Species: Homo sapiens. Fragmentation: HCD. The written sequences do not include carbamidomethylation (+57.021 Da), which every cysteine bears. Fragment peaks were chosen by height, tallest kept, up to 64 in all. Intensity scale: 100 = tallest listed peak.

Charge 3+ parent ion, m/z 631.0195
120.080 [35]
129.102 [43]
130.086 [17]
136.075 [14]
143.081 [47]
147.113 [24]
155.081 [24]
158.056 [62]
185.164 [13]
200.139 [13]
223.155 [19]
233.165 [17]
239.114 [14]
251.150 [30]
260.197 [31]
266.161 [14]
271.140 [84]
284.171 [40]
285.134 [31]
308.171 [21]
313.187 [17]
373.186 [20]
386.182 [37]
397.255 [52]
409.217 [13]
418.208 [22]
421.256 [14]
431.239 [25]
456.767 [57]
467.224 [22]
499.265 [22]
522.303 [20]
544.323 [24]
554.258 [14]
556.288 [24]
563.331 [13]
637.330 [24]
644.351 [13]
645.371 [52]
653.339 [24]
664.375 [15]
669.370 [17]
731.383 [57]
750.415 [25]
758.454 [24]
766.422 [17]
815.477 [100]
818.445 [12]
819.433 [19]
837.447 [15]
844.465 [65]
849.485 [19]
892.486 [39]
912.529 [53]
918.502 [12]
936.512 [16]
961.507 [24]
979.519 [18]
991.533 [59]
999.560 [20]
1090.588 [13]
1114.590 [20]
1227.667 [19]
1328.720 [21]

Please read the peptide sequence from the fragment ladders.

The precursor sits at m/z 631.0195 with charge 3+, so the neutral mass is 1890.037 Da.

With water plus a proton (19.018) as the starting point, the y ladder from the C-terminus reads:
y1 147.113: +128.095 = K
y2 260.197: +113.084 = L/I
y3 397.255: +137.058 = H
y4 544.323: +147.068 = F
y5 645.371: +101.048 = T
y6 758.454: +113.083 = L/I
y7 815.477: +57.023 = G
y8 912.529: +97.052 = P
y9 999.560: +87.031 = S
y10 1114.590: +115.030 = D
y11 1227.667: +113.077 = L/I
y12 1328.720: +101.053 = T
MH+ exceeds the last y ion by 562.32, corresponding to an unassigned stretch

b-ion series, N-terminus onward, starting at 1.007 (a proton):
b? 143.081: +142.074 = possibly A + A
b? 313.187: +170.106 = possibly A + V, or G + L/I (order not shown)
b? 563.331: +250.144 = possibly H + L/I (order not shown)
b? 664.375: +101.044 = T
b? 892.486: +228.111 = possibly D + L/I, or E + V, or M + P (order not shown)
b? 979.519: +87.033 = S

That gives {142.074}{170.106}{250.144}TLDSPGLTFHLK; these steps do not settle the rest. L = Leu or Ile.

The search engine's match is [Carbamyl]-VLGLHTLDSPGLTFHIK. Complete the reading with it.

142.074 = [Carbamyl]-V (calculated 142.074)
170.106 = LG (calculated 170.106)
250.144 = LH (calculated 250.143)
Whole peptide: calculated 1890.036 Da, measured 1890.037.

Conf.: 99%
Marked peaks: immonium F at 120.080 | y1-18 at 129.102 | y1-17 at 130.086 | b1 at 143.081 | y1 at 147.113 | int. PG at 155.081 | int. LH-28 at 223.155 | int. HT at 239.114 | int. LH at 251.150 | y2 at 260.197 | int. FH at 285.134 | int. GLH at 308.171 | b3 at 313.187 | int. TFH at 386.182 | y3 at 397.255 | int. GLHT at 409.217 | int. LGLH at 421.256 | y8^2 at 456.767 | int. HTLD at 467.224 | int. LTFH at 499.265 | y4 at 544.323 | b5 at 563.331 | y5 at 645.371 | int. PGLTFH at 653.339 | b6 at 664.375 | y6 at 758.454 | y7 at 815.477 | y15^2 at 818.445 | b8 at 892.486 | y8 at 912.529 | b9-18 at 961.507 | b9 at 979.519 | y9 at 999.560 | y10 at 1114.590 | y11 at 1227.667 | y12 at 1328.720